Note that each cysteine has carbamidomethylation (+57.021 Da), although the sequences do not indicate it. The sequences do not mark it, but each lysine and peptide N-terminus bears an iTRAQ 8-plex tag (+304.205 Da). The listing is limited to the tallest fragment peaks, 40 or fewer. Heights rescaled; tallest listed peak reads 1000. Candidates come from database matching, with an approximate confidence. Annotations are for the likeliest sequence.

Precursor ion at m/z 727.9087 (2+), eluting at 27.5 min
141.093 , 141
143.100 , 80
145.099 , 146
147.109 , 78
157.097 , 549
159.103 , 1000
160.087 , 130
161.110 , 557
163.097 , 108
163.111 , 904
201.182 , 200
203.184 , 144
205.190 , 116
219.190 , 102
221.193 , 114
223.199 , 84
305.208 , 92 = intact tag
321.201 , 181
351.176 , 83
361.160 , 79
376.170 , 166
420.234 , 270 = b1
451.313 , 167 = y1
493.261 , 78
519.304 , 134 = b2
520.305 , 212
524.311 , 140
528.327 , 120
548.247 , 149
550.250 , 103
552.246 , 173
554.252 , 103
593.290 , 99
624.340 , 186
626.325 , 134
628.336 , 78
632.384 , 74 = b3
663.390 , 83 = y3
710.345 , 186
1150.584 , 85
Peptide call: DVICPDK
Probability correct: 0.25
Could also be: none
Measured neutral mass: 1453.803 Da

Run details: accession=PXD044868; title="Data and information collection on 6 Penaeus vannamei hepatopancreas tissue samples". The sample analysed here came from Penaeus vannamei. Sample conditions: material: hepatopancreas; treatment: white spot syndrome virus infection; time: 12 h post infection. Enzymatic digestion was performed using trypsin. Data acquired on Q Exactive HF.